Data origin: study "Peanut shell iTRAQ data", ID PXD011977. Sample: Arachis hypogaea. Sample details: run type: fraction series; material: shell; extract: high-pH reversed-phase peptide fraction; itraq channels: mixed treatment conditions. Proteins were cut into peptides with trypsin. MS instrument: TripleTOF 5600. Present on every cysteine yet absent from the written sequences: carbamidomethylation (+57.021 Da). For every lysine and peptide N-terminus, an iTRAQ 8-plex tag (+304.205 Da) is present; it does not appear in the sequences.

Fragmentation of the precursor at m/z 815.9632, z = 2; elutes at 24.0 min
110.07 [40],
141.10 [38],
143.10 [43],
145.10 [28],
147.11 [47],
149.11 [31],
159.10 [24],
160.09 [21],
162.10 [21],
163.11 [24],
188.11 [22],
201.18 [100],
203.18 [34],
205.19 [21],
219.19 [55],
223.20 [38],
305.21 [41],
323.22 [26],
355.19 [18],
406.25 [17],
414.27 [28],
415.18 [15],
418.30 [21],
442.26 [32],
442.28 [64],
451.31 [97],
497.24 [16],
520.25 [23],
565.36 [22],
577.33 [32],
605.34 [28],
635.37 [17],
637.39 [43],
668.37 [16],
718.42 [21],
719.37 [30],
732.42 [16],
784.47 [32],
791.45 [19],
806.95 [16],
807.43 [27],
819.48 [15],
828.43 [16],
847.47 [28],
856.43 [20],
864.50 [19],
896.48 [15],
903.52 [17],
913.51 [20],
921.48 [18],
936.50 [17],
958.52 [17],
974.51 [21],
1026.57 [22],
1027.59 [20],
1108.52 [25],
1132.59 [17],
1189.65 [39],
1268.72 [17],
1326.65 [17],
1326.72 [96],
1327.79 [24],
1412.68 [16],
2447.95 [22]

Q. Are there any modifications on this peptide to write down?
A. Nope.

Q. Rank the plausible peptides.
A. HYIEFWK
Confidence in the match: probable
Alternative assignments: -

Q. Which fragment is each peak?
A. 451.31: y(1); 442.28: b(1); 637.39: y(2); 110.07: immonium H; 1189.65: y(6); 577.33: a(2); 784.47: y(3); 605.34: b(2); 847.47: b(4); 718.42: b(3); 913.51: y(4); 806.95: p-18^2+; 896.48: y(4)-17

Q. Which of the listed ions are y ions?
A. y1, y2, y3, y4 and y6.

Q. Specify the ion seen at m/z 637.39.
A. Assignment for m/z 637.39: y(2), i.e. the last 2 residues (WK), charge 1+.